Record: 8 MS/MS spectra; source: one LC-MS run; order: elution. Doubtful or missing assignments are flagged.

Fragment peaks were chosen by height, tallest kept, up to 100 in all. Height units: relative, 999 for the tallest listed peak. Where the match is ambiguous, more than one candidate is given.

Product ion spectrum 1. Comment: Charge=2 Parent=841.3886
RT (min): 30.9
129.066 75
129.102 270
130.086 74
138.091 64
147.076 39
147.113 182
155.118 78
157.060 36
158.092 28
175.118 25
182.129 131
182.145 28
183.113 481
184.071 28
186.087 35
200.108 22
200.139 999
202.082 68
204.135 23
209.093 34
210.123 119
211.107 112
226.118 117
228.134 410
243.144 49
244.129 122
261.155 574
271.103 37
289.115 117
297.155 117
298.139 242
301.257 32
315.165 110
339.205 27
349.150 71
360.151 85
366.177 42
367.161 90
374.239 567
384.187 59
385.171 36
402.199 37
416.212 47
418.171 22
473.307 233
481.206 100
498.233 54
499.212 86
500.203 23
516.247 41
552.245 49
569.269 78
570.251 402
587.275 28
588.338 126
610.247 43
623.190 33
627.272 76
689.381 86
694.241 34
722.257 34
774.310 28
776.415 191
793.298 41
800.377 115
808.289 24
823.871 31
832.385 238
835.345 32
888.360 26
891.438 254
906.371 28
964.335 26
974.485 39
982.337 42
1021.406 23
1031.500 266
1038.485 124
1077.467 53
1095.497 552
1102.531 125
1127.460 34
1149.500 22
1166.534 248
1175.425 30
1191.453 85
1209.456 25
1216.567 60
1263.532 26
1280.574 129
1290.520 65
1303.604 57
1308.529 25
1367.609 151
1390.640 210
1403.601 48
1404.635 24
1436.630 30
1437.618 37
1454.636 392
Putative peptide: QVSANAGM(diox)DSTDVLNK (confidence 85%)
Modified residues: dioxidation on M8 | Mass error: +0.1 ppm | Precursor neutral mass: 1680.763 Da | Stretches of unproven order: Q1-V2, A4-M8
Peak annotations:
internal AG 129.066
y1-H2O+ 129.102
y1-NH3+ 130.086
y1+ 147.113
internal AN-CO 158.092
internal AN 186.087
a2+ 200.139
b2-H2O+ 210.123
b2-NH3+ 211.107
b2+ 228.134
y2-H2O+ 243.144
y2-NH3+ 244.129
y2+ 261.155
b3-H2O+ 297.155
b3-NH3+ 298.139
b3+ 315.165
y3+ 374.239
y4+ 473.307
y5+ 588.338
y6+ 689.381
b8-NH3+ 774.310
y7+ 776.415
precursor-H2O++ 832.385
b9-H2O+ 888.360
y8+ 891.438
b9+ 906.371
b12-H2O+ 1191.453
b12+ 1209.456
b13-H2O+ 1290.520
b13+ 1308.529
y13+ 1367.609
b14-H2O+ 1403.601
y14-H2O+ 1436.630
y14-NH3+ 1437.618
y14+ 1454.636

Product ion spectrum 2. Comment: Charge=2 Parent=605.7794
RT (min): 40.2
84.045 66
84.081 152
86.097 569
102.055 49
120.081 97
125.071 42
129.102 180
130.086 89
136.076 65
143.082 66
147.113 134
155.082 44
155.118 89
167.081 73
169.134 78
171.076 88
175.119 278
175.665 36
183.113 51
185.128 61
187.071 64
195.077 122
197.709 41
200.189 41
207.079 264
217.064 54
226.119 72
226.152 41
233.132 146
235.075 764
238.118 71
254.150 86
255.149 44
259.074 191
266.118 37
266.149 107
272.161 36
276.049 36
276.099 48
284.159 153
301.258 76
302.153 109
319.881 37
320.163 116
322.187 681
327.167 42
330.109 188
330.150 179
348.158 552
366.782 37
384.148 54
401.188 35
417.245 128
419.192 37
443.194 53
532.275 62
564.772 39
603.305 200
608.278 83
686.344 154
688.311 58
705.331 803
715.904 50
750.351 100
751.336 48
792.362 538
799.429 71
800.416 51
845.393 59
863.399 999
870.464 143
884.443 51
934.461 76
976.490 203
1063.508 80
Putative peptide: M(diox)AIASPGNDFR (confidence 90%)
Modified residues: dioxidation on M1 | Mass error: -0.5 ppm | Precursor neutral mass: 1209.544 Da | Stretches of unproven order: M1-A2, G7-D9
Peak annotations:
L/I immonium 86.097
F immonium 120.081
internal PG 155.082
y1+ 175.119
internal AI 185.128
a2+ 207.079
b2-H2O+ 217.064
b2+ 235.075
internal IAS-H2O 254.150
internal IAS 272.161
a3+ 320.163
y2+ 322.187
b3-H2O+ 330.150
b3+ 348.158
internal PGND 384.148
b4-H2O+ 401.188
b4+ 419.192
y5+ 608.278
y6-NH3+ 688.311
y6+ 705.331
y7+ 792.362
y8-H2O+ 845.393
y8+ 863.399
y9+ 976.490

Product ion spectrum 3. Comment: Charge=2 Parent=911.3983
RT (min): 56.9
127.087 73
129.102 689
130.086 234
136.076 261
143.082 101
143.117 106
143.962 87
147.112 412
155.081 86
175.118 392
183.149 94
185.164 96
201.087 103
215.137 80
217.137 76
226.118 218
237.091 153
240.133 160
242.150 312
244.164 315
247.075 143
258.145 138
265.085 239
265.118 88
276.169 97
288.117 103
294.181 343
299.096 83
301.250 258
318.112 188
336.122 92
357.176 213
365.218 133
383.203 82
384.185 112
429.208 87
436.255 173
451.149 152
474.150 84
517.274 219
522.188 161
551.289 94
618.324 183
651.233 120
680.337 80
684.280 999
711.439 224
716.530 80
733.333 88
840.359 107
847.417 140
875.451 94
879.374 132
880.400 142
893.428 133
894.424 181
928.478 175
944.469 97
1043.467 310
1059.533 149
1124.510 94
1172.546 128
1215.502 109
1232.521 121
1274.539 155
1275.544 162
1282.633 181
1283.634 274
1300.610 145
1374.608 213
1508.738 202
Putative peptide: M(diox)TADAEKYAEEDAAFK (confidence 90%)
Modified residues: dioxidation on M1 | Mass error: +2.5 ppm | Precursor neutral mass: 1820.782 Da | Stretches of unproven order: M1-T2, A9-E11
Peak annotations:
y1-H2O+ 129.102
y1-NH3+ 130.086
Y immonium 136.076
y1+ 147.112
a2+ 237.091
b2-H2O+ 247.075
b2+ 265.085
y2-H2O+ 276.169
internal TAD 288.117
y2+ 294.181
b3-H2O+ 318.112
b3+ 336.122
y3+ 365.218
y4+ 436.255
b4+ 451.149
b5+ 522.188
y5+ 551.289
b6+ 651.233
y8+ 880.400
y9+ 1043.467
y11+ 1300.610

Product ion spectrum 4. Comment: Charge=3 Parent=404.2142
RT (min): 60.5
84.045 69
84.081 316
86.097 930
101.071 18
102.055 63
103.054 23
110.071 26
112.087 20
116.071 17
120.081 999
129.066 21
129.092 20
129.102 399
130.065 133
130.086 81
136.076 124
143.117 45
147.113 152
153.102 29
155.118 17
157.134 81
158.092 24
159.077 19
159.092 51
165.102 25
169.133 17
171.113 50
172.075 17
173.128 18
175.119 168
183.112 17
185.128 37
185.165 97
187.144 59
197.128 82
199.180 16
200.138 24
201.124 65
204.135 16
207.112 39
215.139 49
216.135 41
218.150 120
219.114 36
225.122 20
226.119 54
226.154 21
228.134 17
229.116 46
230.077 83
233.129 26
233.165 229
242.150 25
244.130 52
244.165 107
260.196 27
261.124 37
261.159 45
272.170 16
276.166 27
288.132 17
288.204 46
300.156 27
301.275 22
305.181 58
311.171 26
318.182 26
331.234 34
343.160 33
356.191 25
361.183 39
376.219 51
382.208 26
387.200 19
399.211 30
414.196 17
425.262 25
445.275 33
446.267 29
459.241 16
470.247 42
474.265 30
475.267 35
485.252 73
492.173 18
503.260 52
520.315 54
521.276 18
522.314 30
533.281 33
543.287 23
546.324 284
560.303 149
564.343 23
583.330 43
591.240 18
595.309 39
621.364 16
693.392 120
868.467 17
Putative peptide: TNEM(ox)VVPYLK as its M+1 isotope (confidence 35%)
Precursor neutral mass: 1209.621 Da (M+1 peak)
Peak annotations:
E-H2O immonium 84.045
K-NH3 immonium 84.081
L/I immonium 86.097
E immonium 102.055
y1-H2O+ 129.102
y1-NH3+ 130.086
Y immonium 136.076
y1+ 147.113
y2+ 260.196
b4+ 492.173
y4+ 520.315
b5+ 591.240

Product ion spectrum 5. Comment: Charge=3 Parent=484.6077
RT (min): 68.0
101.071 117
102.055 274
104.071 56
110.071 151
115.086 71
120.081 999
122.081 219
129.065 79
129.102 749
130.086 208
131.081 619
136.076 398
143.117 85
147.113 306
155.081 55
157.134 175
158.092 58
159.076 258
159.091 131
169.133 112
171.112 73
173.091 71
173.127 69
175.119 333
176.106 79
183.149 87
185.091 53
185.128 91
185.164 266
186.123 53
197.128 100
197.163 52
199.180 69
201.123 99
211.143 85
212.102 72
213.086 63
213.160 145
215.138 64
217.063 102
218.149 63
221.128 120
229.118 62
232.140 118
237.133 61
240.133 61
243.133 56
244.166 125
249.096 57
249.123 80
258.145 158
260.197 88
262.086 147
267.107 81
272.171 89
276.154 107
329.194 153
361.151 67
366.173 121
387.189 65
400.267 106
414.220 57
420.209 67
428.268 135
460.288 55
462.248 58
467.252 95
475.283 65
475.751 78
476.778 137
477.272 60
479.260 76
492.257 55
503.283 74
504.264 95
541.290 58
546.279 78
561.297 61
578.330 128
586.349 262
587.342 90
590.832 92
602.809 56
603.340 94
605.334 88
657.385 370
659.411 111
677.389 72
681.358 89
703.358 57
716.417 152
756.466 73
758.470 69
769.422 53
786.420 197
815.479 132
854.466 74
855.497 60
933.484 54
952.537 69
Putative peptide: no peptide assigned
Precursor neutral mass: 1450.801 Da

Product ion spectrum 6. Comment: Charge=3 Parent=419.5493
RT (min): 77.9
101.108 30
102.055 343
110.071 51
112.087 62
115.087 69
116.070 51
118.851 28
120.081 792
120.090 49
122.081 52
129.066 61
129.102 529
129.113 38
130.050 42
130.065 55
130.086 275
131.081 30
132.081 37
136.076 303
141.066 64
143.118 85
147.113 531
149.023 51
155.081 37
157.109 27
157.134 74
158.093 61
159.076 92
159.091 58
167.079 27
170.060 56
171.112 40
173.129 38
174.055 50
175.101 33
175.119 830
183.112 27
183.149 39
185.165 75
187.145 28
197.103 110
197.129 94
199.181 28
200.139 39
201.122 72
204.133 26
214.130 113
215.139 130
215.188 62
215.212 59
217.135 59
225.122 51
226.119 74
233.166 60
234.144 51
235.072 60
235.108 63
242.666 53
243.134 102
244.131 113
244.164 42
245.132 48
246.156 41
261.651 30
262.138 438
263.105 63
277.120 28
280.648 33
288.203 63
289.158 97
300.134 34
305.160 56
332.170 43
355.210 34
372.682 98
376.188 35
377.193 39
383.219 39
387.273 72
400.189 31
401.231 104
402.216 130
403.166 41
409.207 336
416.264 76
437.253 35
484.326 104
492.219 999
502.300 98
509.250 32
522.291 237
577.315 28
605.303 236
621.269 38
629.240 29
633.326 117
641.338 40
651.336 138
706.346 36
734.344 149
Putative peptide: GRYDIELFDK as its M+1 isotope (confidence 99%)
Modified residues: none | Precursor neutral mass: 1255.626 Da (M+1 peak) | Stretches of unproven order: G1-R2
Peak annotations:
K immonium 101.108
E immonium 102.055
R-NH3 immonium 112.087
F immonium 120.081
y1-H2O+ 129.102
R immonium 129.113
y1-NH3+ 130.086
Y immonium 136.076
y1+ 147.113
b2-NH3+ 197.103
b2+ 214.130
internal IE-CO 215.139
internal IE-H2O 225.122
internal IE 243.134
y2-H2O+ 244.131
y4++ 261.651
y2+ 262.138
internal LFD 376.188
b3+ 377.193
y3+ 409.207
b4+ 492.219
y4+ 522.291
b5+ 605.303
y5-H2O+ 633.326
y5+ 651.336
a6+ 706.346
b6+ 734.344

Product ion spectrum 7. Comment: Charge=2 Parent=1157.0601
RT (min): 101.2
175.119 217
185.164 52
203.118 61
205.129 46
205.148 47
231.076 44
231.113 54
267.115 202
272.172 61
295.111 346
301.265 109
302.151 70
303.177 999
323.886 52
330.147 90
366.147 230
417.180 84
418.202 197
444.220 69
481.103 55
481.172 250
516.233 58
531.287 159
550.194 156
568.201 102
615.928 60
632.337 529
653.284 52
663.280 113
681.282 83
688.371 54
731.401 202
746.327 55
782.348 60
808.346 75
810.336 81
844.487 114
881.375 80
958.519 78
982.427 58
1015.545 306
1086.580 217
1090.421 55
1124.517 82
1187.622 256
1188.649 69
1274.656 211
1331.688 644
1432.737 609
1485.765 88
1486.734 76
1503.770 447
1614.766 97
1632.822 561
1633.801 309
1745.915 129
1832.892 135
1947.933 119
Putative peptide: M(ox)FADSIEATGSTAGNLVTLD(me)NR (confidence 40%); alternatively M(ox)FADSIEATGSTAGNLVTLDNR(me) (confidence 30%)
These differ only in where the modification sits.
Precursor neutral mass: 2312.106 Da
Peak annotations (top candidate):
y1+ 175.119
b2-CH4SO+ 231.113
a2+ 267.115
b2+ 295.111
b3-CH4SO+ 302.151
b3+ 366.147
y3+ 418.202
b4+ 481.172
y4+ 531.287
b5-H2O+ 550.194
b5+ 568.201
y5+ 632.337
b6-H2O+ 663.280
b6+ 681.282
y6+ 731.401
b7+ 810.336
y7+ 844.487
b8+ 881.375
y8+ 958.519
b9+ 982.427
y9+ 1015.545
y10+ 1086.580
y11+ 1187.622
y12+ 1274.656
y13+ 1331.688
y14+ 1432.737
y15-H2O+ 1485.765
y15-NH3+ 1486.734
y15+ 1503.770
y16+ 1632.822
y17+ 1745.915
y19+ 1947.933

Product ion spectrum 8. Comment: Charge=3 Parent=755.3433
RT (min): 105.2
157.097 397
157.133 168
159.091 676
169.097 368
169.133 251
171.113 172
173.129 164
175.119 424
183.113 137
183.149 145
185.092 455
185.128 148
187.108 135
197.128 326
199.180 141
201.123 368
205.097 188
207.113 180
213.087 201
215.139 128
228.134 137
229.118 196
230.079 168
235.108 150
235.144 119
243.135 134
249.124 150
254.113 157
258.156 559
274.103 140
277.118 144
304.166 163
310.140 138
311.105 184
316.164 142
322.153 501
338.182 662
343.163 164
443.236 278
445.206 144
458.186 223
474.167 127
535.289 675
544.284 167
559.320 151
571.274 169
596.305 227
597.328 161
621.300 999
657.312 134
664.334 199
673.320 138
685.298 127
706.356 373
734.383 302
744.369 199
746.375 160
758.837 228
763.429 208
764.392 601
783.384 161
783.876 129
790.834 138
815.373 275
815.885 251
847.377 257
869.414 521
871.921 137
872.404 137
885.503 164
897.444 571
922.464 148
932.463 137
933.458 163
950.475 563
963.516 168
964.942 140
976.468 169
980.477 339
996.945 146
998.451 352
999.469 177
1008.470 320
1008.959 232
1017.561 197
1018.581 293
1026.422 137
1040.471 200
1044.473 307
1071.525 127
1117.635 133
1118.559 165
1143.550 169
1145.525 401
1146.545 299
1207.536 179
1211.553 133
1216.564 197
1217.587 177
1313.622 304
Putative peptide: SPSGEIIFGGETMRFW(diox)DM(ox)R (confidence 20%); alternatively SPSGEIIFGGETM(diox)RFWDM(ox)R (confidence 15%)
These differ only in where the modification sits.
Precursor neutral mass: 2263.008 Da
Peak annotations (top candidate):
a2+ 157.097
W immonium 159.091
y1+ 175.119
b2+ 185.092
b3-H2O+ 254.113
y2-CH4SO+ 258.156
y2+ 322.153
b5+ 458.186
b6+ 571.274
y12-CH4SO++ 758.837
y12++ 790.834
y13-CH4SO++ 815.373
y13++ 847.377
y16++ 996.945
y17-CH4SO++ 1008.470
y17++ 1040.471

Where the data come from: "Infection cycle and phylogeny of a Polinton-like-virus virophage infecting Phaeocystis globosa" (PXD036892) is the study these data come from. Peptides were produced with trypsin as the protease. The fragmentation method was HCD.